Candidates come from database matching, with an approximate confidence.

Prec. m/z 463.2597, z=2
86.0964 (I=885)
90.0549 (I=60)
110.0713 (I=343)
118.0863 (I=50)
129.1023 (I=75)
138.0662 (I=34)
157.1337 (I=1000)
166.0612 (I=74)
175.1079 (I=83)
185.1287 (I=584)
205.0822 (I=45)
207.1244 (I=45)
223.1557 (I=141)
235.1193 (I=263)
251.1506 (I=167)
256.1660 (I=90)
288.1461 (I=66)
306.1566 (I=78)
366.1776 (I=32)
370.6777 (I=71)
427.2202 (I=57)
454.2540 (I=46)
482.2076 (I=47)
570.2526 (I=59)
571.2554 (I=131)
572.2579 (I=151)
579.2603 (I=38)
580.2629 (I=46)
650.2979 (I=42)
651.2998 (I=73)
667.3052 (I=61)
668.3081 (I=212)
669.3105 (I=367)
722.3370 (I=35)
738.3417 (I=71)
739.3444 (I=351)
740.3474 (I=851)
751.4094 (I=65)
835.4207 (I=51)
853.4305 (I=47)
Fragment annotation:
86.0964	immonium L/I
110.0713	immonium H
118.0863	y1
175.1079	y2
223.1557	a2
251.1506	b2
454.2540	precursor-H2O 2+
751.4094	b7
Assignment: HLLTTGQGV
Assignment confidence: 0.50
Other contenders: HISKLDGGV (prob. 0.35)
Different peptides fit this precursor.
Neutral mass: 924.505 Da
Another precursor seems to contribute: ALAPHLDDA (2+, m/z 461.74): y1 90.0549, b2 185.1287, y2 205.0822, b3 256.1660, y5 570.2526, y6 667.3052, y7 738.3417

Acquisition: Biological source: Homo sapiens. Recorded for this sample: run type: fraction series; strain: SK-N-MC expressing HLA-A*02:01; material: cells; health: Ewing sarcoma; treatment: interferon gamma; dose: 100 IU/mL; time: 24 h; extract: HLA class I peptides (bb7.2 immunoprecipitation); fraction: 4. The analysis was done without digesting the sample with a protease. The instrument was Orbitrap Fusion, and the fragmentation method was HCD.